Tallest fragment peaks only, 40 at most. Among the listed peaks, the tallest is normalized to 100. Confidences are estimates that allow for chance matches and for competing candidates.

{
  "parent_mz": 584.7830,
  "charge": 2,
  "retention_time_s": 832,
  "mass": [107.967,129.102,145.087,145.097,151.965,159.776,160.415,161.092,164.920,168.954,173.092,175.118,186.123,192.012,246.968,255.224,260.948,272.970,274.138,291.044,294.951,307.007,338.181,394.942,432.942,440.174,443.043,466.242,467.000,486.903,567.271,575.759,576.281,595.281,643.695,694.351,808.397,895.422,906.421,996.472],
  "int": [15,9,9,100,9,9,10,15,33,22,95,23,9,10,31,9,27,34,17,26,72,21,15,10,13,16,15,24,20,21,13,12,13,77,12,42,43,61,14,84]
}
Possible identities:
#1 TATSNVEQYR | confident
PTMs: none
Elemental formula: C48H77N15O19
Calculated monoisotopic mass: 1167.5520 Da
Explained intensity: 53%
Bonds covered: 8 of 9
Order not shown by the fragments: T1-A2
Annotated peaks: 145.097 a2 | 173.092 b2 | 175.118 y1 | 274.138 b3 | 338.181 y2 | 466.242 y3 | 595.281 y4 | 694.351 y5 | 808.397 y6 | 895.422 y7 | 996.472 y8

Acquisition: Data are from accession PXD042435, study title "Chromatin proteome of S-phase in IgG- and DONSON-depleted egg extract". The specimen is from Xenopus laevis. The sample: material: egg extract replicating chromatin; fraction: band 03. Cleaved with trypsin. The mass spectrometer used for acquisition was Orbitrap Fusion Lumos.